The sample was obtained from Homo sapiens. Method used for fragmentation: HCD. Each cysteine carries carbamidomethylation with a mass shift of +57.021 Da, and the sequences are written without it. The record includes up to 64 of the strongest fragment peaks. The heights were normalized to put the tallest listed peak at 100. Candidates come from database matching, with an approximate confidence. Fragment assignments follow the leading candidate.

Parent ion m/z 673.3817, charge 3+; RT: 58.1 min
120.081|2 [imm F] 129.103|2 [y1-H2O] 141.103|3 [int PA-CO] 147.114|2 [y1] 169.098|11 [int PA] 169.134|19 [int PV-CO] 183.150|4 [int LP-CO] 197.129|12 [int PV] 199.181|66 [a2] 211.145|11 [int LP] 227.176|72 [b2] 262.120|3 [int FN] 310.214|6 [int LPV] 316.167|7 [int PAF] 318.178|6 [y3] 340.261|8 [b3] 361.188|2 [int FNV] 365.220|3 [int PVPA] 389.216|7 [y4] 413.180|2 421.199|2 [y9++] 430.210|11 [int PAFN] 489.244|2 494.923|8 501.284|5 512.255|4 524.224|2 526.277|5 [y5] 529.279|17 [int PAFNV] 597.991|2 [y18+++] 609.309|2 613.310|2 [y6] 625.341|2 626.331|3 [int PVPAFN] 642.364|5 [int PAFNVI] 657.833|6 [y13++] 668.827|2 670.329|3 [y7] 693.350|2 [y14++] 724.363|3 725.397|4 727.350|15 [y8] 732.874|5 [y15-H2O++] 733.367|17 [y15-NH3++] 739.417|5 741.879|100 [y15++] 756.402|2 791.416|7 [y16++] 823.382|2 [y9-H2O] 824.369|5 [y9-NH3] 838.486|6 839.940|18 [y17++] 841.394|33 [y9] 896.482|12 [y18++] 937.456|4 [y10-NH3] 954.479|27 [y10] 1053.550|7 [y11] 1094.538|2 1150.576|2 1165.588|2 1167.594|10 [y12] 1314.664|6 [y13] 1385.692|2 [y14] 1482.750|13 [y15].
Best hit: LILPVPAFNVINGGSHAGNK (0.99)
PTMs: none | Molecular formula: C92H148N26O25 | Calculated monoisotopic mass: 2017.1109 Da | Error: +6.1 ppm